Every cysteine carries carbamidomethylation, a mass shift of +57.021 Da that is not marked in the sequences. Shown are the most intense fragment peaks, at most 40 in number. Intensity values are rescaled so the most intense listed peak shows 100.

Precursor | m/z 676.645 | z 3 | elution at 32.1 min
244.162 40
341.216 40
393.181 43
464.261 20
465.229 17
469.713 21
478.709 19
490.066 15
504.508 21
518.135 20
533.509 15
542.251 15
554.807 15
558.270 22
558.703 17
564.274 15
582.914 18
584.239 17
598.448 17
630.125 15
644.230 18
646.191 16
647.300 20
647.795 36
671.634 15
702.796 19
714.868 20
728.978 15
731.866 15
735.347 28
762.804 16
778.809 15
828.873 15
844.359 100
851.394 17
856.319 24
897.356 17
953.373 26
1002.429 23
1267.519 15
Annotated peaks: 244.162 = y2 | 341.216 = y3 | 465.229 = b8²⁺ | 735.347 = b6 | 844.359 = b14²⁺ | 1002.429 = y8
Interpretation: (pyro)-ETAHWKPPPWNDMDPPK
Estimated probability: 30%
Alternative assignments: none close
Measured neutral mass: 2026.913 Da

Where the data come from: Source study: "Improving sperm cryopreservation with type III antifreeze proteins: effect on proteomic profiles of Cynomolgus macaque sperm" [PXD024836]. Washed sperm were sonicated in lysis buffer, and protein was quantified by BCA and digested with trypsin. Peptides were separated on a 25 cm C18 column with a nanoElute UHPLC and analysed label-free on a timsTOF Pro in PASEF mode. Sample details: organism: Macaca fascicularis; material: sperm. Proteolysis: trypsin. The instrument in this experiment was timsTOF Pro.